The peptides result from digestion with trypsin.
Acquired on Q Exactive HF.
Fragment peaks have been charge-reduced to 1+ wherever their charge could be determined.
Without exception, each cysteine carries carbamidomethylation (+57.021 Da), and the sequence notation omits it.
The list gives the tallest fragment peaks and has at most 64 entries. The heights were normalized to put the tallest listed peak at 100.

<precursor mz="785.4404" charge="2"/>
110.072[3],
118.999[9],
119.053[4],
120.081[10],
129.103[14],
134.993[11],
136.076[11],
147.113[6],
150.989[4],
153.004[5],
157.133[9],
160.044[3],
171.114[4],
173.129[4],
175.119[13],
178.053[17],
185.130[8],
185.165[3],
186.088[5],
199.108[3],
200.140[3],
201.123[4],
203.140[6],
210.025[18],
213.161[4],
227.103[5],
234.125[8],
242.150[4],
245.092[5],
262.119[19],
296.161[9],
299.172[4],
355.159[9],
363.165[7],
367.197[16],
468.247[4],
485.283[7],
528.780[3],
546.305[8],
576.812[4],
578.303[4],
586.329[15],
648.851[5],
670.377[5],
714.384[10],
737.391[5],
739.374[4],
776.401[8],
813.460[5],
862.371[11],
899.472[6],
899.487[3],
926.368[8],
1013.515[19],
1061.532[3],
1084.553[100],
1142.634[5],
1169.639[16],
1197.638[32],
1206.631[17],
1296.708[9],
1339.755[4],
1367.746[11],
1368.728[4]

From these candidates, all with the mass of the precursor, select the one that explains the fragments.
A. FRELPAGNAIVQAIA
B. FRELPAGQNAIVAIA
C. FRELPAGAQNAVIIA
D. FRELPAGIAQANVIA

Answer: B

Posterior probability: 0.99
Ion assignments:
- immonium F, 120.081
- y2-H2O, 185.130
- y2, 203.140
- int(NAI), 299.172
- b4, 546.305
- b12 2+, 648.851
- b6, 714.384
- b8, 899.472
- b9, 1013.515
- b10, 1084.553
- a11, 1169.639
- b11, 1197.638
- b12, 1296.708
- a13, 1339.755
- b13, 1367.746